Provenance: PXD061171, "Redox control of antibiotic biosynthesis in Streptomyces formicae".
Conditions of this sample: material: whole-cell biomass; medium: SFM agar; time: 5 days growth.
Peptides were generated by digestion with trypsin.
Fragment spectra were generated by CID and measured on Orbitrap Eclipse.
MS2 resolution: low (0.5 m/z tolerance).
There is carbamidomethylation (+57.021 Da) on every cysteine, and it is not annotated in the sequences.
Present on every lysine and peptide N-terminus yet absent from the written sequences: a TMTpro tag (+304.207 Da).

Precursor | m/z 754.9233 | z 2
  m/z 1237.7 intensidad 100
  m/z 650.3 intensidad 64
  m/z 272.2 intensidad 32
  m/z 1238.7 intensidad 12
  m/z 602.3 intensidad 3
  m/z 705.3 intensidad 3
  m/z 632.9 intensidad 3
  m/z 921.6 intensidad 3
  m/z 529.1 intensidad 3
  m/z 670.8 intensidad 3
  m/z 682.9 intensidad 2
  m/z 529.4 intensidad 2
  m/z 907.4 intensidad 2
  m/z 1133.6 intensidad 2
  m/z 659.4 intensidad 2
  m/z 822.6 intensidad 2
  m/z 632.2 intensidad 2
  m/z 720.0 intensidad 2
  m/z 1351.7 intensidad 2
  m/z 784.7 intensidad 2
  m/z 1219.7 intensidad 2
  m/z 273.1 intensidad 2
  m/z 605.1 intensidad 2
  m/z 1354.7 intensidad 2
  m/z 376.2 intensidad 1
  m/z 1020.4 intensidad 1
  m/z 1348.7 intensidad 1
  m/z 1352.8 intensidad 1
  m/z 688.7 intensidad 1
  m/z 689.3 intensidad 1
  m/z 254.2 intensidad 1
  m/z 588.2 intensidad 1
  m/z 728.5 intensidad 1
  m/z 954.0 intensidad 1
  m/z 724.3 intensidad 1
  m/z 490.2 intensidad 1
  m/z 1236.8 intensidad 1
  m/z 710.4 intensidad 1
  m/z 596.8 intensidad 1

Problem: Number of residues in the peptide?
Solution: 12 residues long.

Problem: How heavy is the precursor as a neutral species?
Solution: 1507.832 Da = 2 × (m/z − 1.00728).

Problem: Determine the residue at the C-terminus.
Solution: Arginine (R)

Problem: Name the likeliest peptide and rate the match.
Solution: ALLGYVGGSDPR
Confidence: near certain

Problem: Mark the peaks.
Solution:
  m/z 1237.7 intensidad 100 b10
  m/z 650.3 intensidad 64 unassigned
  m/z 272.2 intensidad 32 y2
  m/z 1238.7 intensidad 12 b10 M+1
  m/z 602.3 intensidad 3 b3
  m/z 705.3 intensidad 3 unassigned
  m/z 632.9 intensidad 3 unassigned
  m/z 921.6 intensidad 3 b6
  m/z 529.1 intensidad 3 unassigned
  m/z 670.8 intensidad 3 unassigned
  m/z 682.9 intensidad 2 unassigned
  m/z 529.4 intensidad 2 unassigned
  m/z 907.4 intensidad 2 y9
  m/z 1133.6 intensidad 2 y11
  m/z 659.4 intensidad 2 unassigned
  m/z 822.6 intensidad 2 unassigned
  m/z 632.2 intensidad 2 unassigned
  m/z 720.0 intensidad 2 unassigned
  m/z 1351.7 intensidad 2 unassigned
  m/z 784.7 intensidad 2 unassigned
  m/z 1219.7 intensidad 2 b10-H2O
  m/z 273.1 intensidad 2 unassigned
  m/z 605.1 intensidad 2 unassigned
  m/z 1354.7 intensidad 2 unassigned
  m/z 376.2 intensidad 1 unassigned
  m/z 1020.4 intensidad 1 unassigned
  m/z 1348.7 intensidad 1 unassigned
  m/z 1352.8 intensidad 1 unassigned
  m/z 688.7 intensidad 1 unassigned
  m/z 689.3 intensidad 1 unassigned
  m/z 254.2 intensidad 1 unassigned
  m/z 588.2 intensidad 1 unassigned
  m/z 728.5 intensidad 1 unassigned
  m/z 954.0 intensidad 1 unassigned
  m/z 724.3 intensidad 1 unassigned
  m/z 490.2 intensidad 1 unassigned
  m/z 1236.8 intensidad 1 unassigned
  m/z 710.4 intensidad 1 unassigned
  m/z 596.8 intensidad 1 unassigned

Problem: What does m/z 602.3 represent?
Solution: The identity of the m/z 602.3 peak is b3: the first 3 residues (ALL), charge 1+.